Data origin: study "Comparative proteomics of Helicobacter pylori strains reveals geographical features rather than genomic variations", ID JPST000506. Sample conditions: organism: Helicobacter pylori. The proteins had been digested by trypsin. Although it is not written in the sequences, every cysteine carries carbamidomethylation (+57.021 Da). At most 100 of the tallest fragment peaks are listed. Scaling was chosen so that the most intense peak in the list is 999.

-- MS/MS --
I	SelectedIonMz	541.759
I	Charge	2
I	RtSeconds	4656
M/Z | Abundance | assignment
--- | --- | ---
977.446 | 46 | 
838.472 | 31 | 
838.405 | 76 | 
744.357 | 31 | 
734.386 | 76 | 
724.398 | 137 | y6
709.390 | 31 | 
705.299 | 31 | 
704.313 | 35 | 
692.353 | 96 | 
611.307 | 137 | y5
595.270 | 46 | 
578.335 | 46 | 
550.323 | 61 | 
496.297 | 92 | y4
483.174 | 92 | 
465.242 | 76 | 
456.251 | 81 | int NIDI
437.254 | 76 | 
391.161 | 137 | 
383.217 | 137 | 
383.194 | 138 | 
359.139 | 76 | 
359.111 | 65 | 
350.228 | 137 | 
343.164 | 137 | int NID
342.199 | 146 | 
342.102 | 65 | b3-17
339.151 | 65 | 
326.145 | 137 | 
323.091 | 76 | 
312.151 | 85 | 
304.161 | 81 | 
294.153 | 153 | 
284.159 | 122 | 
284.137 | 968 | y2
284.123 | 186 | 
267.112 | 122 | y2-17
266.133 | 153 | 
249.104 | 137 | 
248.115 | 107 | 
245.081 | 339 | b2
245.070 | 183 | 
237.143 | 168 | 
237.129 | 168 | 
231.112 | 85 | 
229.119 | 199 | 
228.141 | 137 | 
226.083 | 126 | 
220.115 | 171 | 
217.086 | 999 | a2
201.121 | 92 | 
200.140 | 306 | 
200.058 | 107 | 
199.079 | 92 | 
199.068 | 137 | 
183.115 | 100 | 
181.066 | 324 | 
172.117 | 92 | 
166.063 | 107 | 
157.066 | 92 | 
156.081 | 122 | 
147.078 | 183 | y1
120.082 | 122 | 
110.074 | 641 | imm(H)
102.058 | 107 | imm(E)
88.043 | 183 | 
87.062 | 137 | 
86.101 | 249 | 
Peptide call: DENIDIVHQ
Confidence: 99%
PTMs: none; Elemental formula: C45H71N13O18; Monoisotopic mass: 1081.5040 Da; Bond coverage: 6 of 8; Observed mass: 1081.503 Da